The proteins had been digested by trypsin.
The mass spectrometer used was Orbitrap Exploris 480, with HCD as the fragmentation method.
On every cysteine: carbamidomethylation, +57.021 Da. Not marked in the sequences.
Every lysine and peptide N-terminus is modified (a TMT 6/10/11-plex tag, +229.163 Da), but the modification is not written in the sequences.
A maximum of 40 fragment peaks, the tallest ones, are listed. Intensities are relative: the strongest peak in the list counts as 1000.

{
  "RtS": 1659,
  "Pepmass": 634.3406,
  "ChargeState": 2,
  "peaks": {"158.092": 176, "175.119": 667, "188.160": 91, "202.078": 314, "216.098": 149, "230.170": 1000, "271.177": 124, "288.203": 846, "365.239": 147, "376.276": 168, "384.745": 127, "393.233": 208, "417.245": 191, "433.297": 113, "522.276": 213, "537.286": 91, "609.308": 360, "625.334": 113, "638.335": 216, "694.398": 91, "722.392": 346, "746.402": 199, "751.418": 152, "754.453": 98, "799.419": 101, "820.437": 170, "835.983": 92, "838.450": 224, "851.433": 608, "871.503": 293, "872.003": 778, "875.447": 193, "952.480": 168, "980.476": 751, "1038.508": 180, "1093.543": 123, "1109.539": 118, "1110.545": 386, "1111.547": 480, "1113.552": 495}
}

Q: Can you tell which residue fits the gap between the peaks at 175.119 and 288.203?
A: The step is 113.084; leucine or isoleucine (L/I) has residue mass 113.084 and matches it.

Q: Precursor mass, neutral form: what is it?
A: It is 1266.667 Da, since (m/z − 1.00728) × 2 gives that value.

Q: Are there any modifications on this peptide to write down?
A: No.

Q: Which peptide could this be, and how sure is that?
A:
  YESIEELR, probability 0.90
  YESLEELR, probability 0.10
The sequence fits with Ile and with Leu.

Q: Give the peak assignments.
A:
158.092: y1-NH3
175.119: y1
230.170: cleaved tag
271.177: y2-NH3
288.203: y2
365.239: a1
393.233: b1
417.245: y3
522.276: b2
609.308: b3
625.334: precursor-H2O++
694.398: a4
722.392: b4
746.402: y6
851.433: b5
875.447: y7
952.480: a6
980.476: b6

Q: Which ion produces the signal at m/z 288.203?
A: The peak at m/z 288.203 is assigned to y2, which represents the last 2 residues (LR), charge 1+.

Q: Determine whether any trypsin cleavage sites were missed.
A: No.